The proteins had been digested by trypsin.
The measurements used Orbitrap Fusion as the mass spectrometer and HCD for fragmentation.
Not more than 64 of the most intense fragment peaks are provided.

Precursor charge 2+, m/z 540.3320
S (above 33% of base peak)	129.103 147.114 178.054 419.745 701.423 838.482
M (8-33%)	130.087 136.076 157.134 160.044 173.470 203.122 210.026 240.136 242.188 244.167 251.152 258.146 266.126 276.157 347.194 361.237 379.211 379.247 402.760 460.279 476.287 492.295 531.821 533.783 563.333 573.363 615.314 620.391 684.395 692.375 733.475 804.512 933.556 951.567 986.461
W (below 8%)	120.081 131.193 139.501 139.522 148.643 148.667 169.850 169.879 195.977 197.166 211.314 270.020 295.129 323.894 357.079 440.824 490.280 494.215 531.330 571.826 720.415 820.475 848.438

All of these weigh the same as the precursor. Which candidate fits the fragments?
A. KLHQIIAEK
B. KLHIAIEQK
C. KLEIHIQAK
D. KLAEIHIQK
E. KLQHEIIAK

Final answer: A, KLHQIIAEK.

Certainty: very strong
Matched peaks: {"y7++": 419.745, "y1-H2O": 129.103, "y7": 838.482, "y1": 147.114, "y6": 701.423, "y3": 347.194, "y8": 951.567, "b8": 933.556, "y1-NH3": 130.087, "y2-H2O": 258.146, "b7": 804.512, "LHQI internal": 492.295, "y4": 460.279, "y5": 573.363, "p-NH3++": 531.821, "b6": 733.475, "b5": 620.391, "LHQ internal": 379.211, "y2": 276.157, "HQ internal": 266.126, "b3": 379.247, "y8++": 476.287, "b2": 242.188, "y6-NH3": 684.395, "LH internal": 251.152, "b7++": 402.760, "b3-H2O": 361.237, "y7-H2O": 820.475, "p-H2O++": 531.330, "b4-NH3": 490.280}